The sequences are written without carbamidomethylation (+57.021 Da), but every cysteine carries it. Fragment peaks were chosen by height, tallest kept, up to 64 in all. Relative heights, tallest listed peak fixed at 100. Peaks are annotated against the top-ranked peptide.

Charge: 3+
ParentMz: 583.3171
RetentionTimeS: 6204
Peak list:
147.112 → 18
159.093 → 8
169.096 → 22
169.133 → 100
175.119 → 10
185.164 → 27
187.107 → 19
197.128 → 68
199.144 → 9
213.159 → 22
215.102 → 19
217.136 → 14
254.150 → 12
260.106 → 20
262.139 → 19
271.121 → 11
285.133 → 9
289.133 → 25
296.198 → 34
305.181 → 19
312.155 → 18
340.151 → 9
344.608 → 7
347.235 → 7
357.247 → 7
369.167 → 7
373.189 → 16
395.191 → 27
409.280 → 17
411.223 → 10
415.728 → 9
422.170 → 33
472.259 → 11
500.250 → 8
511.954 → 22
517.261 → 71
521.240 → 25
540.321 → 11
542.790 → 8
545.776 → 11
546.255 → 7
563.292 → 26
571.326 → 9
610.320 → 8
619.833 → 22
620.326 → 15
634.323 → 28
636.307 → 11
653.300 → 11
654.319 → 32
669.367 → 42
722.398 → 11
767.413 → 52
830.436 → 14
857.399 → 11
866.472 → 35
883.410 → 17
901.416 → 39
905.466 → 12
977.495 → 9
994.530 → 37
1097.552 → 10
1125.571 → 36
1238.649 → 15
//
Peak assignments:
mz,ion
517.261,y5
767.413,y7
669.367,y12++
994.530,y9
1125.571,y10
866.472,y8
296.198,internal PVV
654.319,y6
563.292,y10++
511.954,y14+++
619.833,y11++
215.102,b2
187.107,a2
305.181,y3
147.112,y1
312.155,b3
409.280,internal PVVI
373.189,internal IMQ
1238.649,y11
540.321,internal PVVIM
472.259,internal VIMQ
636.307,y6-H2O
411.223,b4
977.495,y9-NH3
Sequences that fit:
- VDPVVIMQVIHPDGTK (99%)
Modifications: none; Share of listed intensity explained: 46%; Cleavages seen: 12 of 15; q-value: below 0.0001; Taxon: Homo sapiens; Precursor neutral mass: 1746.929 Da; Residues the ladder does not order: V1-D2, P12-D13, G14-T15

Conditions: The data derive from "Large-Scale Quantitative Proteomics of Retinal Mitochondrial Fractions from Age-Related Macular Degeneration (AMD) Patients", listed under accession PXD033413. The sample analysed here came from Homo sapiens. Conditions of this sample: material: retinal pigment epithelium, organelle-enriched fraction; clinical group: no AMD (Minnesota Grading System stage 1). Protein cleavage by trypsin. The instrument used was Orbitrap Fusion Lumos.